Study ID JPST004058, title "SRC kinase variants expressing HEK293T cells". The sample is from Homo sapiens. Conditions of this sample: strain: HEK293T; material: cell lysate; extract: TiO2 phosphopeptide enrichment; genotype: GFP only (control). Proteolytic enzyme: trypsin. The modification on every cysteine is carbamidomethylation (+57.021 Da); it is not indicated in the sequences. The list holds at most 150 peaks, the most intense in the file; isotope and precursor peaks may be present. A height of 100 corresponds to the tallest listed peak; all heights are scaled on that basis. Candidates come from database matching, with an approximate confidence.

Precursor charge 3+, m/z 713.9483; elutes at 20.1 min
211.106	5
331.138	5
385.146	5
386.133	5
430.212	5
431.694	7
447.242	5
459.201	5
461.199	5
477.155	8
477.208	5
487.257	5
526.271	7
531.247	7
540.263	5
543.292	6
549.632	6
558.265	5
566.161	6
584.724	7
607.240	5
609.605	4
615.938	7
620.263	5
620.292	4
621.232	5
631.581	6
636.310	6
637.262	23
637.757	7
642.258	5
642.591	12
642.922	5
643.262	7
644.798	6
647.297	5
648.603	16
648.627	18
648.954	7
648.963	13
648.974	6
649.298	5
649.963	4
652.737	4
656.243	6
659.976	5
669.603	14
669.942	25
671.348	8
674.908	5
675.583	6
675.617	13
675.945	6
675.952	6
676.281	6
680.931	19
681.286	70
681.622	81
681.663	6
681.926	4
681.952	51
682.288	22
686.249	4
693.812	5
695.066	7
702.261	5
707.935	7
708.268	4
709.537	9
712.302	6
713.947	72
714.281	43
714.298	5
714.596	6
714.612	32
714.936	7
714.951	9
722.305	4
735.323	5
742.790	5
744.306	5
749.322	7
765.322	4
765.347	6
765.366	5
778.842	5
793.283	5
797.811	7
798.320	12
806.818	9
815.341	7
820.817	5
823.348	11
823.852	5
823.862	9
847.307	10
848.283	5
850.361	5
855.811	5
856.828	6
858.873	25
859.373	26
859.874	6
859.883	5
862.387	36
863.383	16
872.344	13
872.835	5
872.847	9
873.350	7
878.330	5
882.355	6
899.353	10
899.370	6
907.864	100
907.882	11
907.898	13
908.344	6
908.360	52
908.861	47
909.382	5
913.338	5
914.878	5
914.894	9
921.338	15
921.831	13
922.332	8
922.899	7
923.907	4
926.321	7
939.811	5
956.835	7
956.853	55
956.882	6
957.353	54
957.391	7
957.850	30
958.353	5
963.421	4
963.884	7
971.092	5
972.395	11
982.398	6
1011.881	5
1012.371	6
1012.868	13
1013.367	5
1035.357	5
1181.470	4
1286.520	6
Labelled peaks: y5 620.263; y7 +EE 878.330; y13^2 855.811; y14^2 +M 921.338; y15^2 +A 956.853; b4 430.212; b5 +Q 558.265; b6 +I 671.348; y11-98^2 686.249; y12-98^2 742.790; y13-98^2 806.818; y13-17^2 847.307; y14-98^2 872.344; y15-98^2 907.864; y16-18^2 1011.881; b2-17 211.106; b5-18 540.263; p-98^3 681.286; p-18^3 707.935; p^3 713.947; int. QAMQ 459.201; p-98^3 M+1 681.622; p-98^3 M+2 681.952; p-98^3 M+3 682.288; p-18^3 M+1 708.268; p^3 M+1 714.281; p^3 M+2 714.612; p^3 M+3 714.951; y14-98^2 M+1 872.847; y14-98^2 M+2 873.350; y14^2 M+1 921.831; y14^2 M+2 922.332; y15^2 M+1 957.353; y15^2 M+2 957.850; y15^2 M+3 958.353
Best hit: VQAMQIS(ph)S(ph)EKEEDDNEK
Reliability: high, 90%
Lower-ranked matches: none
Modified residues: phosphorylation on S7 and phosphorylation on S8
Monoisotopic mass: 2138.8116 Da
Source protein: Protein CDV3 homolog (CDV3, Q9UKY7)
Precursor neutral mass: 2138.823 Da
Order not shown by the fragments: V1-Q2, S7-K10, D13-K17